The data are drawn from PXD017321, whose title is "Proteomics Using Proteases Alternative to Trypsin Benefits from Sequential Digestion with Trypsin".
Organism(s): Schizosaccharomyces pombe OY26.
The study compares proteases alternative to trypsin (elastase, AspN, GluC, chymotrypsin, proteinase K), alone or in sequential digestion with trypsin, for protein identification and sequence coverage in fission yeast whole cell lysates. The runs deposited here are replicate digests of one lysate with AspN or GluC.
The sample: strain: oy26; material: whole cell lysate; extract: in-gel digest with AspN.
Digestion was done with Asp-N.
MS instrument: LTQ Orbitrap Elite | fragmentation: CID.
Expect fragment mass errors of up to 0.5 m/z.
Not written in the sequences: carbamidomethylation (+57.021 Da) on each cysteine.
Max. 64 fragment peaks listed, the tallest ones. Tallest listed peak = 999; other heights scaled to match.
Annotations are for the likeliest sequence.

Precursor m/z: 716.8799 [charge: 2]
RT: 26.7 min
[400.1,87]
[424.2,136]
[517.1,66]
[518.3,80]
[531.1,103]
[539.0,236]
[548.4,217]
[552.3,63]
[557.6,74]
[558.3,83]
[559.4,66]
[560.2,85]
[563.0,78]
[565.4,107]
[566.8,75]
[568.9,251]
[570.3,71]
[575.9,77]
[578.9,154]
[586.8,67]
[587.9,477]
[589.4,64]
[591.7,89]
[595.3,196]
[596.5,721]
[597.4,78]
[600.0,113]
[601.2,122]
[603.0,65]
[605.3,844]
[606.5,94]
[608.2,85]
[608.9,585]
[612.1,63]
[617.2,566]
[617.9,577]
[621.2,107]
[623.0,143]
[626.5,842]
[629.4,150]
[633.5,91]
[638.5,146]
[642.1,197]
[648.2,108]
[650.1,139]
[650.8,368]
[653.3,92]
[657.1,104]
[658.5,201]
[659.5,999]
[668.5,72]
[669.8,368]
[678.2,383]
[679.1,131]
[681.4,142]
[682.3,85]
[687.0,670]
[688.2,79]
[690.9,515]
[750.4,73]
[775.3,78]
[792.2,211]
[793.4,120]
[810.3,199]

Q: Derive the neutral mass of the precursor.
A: It is 1431.745 Da, since (m/z − 1.00728) × 2 gives that value.

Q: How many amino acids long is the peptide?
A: Peptide length = 10 residues.

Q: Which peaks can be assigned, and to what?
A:
659.5 y9^2
810.3 b6

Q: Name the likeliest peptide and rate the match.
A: DERPRRERRY
Probability: 0.99

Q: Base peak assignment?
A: The m/z 659.5 peak is y9^2, meaning the last 9 residues (ERPRRERRY), charge 2+.

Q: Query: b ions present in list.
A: b6.

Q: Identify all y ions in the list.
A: y9.